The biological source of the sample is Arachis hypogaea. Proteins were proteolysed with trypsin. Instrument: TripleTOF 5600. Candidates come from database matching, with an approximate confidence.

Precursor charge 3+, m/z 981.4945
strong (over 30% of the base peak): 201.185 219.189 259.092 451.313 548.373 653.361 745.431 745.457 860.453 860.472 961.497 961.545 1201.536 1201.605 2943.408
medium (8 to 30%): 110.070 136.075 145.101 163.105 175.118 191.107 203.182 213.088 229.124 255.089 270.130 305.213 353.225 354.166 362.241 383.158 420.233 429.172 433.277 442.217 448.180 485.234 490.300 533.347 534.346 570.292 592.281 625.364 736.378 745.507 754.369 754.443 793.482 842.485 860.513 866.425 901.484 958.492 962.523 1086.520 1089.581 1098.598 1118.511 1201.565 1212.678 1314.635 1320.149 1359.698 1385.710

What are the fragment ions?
[(175.12, "y1 +R"), (745.46, "y7"), (362.24, "b1 +(itraq8)-G"), (433.28, "b2 +A"), (490.30, "b3 +G"), (653.36, "b4 +Y"), (901.48, "b6 +TF"), (958.49, "b7 +G"), (1086.52, "b8 +Q"), (1201.57, "b9 +D"), (1314.64, "b10 +I"), (1385.71, "b11 +A"), (842.49, "y8-NH3"), (736.38, "b5-H2O"), (625.36, "a4"), (448.18, "FGQD internal"), (110.07, "H immonium"), (136.08, "Y immonium"), (305.21, "tag ion")]

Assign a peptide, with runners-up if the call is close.
(itraq8)-GAGYTFGQDIAAQFNHTNGLSLISR, probability 99%

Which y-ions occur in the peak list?
y1 and y7.